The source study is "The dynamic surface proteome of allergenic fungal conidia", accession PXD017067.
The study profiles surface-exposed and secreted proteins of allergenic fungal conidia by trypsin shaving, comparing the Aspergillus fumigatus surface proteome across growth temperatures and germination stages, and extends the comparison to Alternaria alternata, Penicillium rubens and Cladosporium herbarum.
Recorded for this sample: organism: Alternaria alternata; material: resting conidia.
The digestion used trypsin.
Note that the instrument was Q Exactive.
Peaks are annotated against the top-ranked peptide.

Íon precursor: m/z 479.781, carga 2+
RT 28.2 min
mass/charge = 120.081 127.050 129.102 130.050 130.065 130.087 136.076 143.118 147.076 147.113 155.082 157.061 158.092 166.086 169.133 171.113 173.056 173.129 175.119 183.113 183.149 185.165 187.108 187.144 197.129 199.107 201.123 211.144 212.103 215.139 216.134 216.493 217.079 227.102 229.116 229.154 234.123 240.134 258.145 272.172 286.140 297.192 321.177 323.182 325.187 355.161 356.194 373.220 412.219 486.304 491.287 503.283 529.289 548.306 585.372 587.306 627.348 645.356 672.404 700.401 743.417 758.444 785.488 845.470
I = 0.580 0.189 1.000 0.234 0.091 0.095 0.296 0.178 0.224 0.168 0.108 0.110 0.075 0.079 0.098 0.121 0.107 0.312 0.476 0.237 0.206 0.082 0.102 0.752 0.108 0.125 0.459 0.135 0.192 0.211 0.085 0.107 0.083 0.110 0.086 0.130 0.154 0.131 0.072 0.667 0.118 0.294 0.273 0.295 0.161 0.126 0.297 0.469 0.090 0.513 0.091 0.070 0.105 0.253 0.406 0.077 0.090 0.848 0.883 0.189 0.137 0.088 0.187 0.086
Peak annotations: 147.113 [y1]; 321.177 [y3]; 491.287 [y5]; 548.306 [y6]; 645.356 [y7]; 323.182 [y7++]; 758.444 [y8]; 845.470 [y9]; 201.123 [b2]; 129.102 [y1-H2O]; 130.087 [y1-NH3]; 216.134 [y2-H2O]; 627.348 [y7-H2O]; 183.113 [b2-H2O]; 173.129 [a2]; 212.103 [int PGG]; 240.134 [int GIS-H2O]; 258.145 [int GIS]; 325.187 [int LPGG]; 412.219 [int PGGIS]
Sequences that fit: {"ISLPGGISSK": 0.99}
Modified residues: none; Chemical formula: C42H75N11O14; Share of listed intensity explained: 34%; Bonds covered: 7 of 9; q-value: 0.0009; Observed mass: 957.547 Da; Termini: one end was not made by the enzyme